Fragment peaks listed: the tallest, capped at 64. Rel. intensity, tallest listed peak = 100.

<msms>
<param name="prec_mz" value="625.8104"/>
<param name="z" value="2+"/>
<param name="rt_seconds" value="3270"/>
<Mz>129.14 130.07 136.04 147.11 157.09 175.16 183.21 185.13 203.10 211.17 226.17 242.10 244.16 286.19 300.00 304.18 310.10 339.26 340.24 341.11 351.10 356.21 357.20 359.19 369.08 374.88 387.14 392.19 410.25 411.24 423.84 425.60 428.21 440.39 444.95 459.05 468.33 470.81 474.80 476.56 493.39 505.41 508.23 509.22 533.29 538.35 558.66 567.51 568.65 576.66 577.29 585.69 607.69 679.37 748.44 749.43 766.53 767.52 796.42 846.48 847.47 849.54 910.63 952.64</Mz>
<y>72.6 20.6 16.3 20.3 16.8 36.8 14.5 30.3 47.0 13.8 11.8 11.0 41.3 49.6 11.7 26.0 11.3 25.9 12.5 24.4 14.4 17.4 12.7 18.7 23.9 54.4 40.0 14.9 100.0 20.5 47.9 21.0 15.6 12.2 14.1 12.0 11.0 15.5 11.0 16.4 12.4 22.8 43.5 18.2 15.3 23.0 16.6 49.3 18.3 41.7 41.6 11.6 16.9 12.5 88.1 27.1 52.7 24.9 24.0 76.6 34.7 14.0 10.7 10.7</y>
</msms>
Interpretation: SDTTPIKPS[+79.9663]PK
How sure: 0.99
Not ruled out: none found
Modified residues: phosphorylation on S9
Chemical formula: C51H88N13O21P
Mass error: +8.6 ppm
Matched intensity: 56%
Bonds covered: 8 of 10
Organism: Saccharomyces cerevisiae
Precursor neutral mass: 1249.606 Da
Fragment annotation: 129.14: y1-H2O, 147.11: y1, 175.16: a2, 185.13: b2-H2O, 203.10: b2, 226.17: y2-H2O, 244.16: y2, 286.19: b3-H2O, 304.18: b3, 374.88: y7-H3PO4^2+, 387.14: b4-H2O, 410.25: y4-H3PO4, 411.24: y3, 423.84: y7^2+, 508.23: y4, 509.22: y4 isotope, 538.35: y5-H3PO4, 576.66: precursor-H3PO4^2+, 748.44: y7-H3PO4, 749.43: y6, 846.48: y7, 847.47: y7 isotope, 849.54: y8-H3PO4

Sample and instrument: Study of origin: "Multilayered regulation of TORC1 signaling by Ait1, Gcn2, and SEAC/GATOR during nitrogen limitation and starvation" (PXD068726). The sample was obtained from Saccharomyces cerevisiae. Proteins reduced/alkylated (TCEP, iodoacetamide), digested with LysC then trypsin, C18 desalted, phosphopeptides enriched with Ti(IV)-IMAC (flow-through kept for total protein); label-free LC-MS/MS on Orbitrap Fusion Lumos. The sample was digested using trypsin. Spectra were acquired on Orbitrap Fusion Lumos. The fragment scans are low resolution (about ±0.5 m/z).